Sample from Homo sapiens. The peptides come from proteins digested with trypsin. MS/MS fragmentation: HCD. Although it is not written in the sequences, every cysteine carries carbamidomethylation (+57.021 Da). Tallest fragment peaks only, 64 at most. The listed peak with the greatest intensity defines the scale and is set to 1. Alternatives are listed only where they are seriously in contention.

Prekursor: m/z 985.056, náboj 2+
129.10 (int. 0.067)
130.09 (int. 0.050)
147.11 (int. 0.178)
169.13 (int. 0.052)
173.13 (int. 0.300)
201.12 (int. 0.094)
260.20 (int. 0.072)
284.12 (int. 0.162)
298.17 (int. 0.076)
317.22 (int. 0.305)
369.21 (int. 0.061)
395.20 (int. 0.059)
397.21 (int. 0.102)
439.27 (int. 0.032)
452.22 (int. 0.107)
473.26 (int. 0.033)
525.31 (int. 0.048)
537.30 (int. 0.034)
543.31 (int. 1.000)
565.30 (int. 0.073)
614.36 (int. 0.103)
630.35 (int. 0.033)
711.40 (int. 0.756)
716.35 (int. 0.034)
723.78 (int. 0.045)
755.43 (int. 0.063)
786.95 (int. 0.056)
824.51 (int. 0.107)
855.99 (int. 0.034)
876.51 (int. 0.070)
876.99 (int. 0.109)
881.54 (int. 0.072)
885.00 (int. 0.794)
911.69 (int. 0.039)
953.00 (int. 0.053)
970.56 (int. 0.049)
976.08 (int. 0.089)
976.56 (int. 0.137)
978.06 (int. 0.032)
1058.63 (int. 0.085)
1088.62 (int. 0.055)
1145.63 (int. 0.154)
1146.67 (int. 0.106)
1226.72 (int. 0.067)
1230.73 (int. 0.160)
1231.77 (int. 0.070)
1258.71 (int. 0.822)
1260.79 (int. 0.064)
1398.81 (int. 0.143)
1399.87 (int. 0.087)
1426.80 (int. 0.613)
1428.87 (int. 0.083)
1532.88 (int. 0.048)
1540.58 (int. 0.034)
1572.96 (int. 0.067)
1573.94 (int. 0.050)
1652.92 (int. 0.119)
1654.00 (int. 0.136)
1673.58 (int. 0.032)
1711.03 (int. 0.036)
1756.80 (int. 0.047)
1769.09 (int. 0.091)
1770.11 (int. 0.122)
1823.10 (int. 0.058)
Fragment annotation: 147.11 [y1], 260.20 [y2], 317.22 [y3], 543.31 [y5], 614.36 [y6], 885.00 [y17^2], 201.12 [b2], 298.17 [b3], 711.40 [b7], 1145.63 [b11], 1258.71 [b12], 1426.80 [b14], 1652.92 [b16], 129.10 [y1-H2O], 130.09 [y1-NH3], 525.31 [y5-H2O], 537.30 [b6-H2O], 173.13 [a2], 1398.81 [a14], 976.56 [parent-NH3^2], 284.12 [int PEG]
Putative peptide: SIPVSARVATYLPAPEGLK
Est. probability: 99%
PTMs: none | Molecular formula: C90H149N23O26 | Monoisotopic mass: 1968.1044 Da | Matched intensity: 67% | Observed mass: 1968.097 Da | Stretches of unproven order: S1-I2, V4-R7, V8-Y11, P15-E16